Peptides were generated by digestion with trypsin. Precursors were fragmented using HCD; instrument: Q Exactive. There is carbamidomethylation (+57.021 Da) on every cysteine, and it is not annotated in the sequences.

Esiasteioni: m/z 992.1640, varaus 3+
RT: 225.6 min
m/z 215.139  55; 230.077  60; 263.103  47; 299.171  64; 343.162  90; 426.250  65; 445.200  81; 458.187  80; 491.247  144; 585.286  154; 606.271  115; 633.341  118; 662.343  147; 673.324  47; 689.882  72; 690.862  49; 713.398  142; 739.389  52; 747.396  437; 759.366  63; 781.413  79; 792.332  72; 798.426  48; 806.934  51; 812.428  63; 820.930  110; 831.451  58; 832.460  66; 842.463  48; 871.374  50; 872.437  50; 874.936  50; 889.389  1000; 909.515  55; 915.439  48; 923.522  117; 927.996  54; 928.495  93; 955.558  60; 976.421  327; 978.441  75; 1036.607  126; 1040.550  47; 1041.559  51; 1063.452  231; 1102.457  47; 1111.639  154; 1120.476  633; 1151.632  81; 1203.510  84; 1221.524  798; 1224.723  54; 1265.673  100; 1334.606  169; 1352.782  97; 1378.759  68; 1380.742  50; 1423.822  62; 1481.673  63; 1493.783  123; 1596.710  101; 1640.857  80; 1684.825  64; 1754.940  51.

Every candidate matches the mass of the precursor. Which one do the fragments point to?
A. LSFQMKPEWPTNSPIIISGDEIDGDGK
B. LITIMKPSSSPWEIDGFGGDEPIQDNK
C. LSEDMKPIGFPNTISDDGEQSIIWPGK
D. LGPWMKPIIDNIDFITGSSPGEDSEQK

D: LGPWMKPIIDNIDFITGSSPGEDSEQK.

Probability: 0.90
Peaks accounted for:
int(IT)	215.139
int(DN)	230.077
int(DF)	263.103
int(IDN)	343.162
y8^2	445.200
int(DNID)	458.187
y4	491.247
b5	585.286
y5	606.271
b11^2	633.341
b12^2	689.882
b13^2	747.396
y7	792.332
b14^2	820.930
y8-H2O	871.374
y8	889.389
b8	923.522
b16^2	927.996
b16^2 13C	928.495
y9	976.421
b9	1036.607
y10	1063.452
y11-H2O	1102.457
y11	1120.476
b10	1151.632
y12-H2O	1203.510
y12	1221.524
b11	1265.673
y13	1334.606
b12	1378.759
y14	1481.673
b13	1493.783
y15	1596.710
b14	1640.857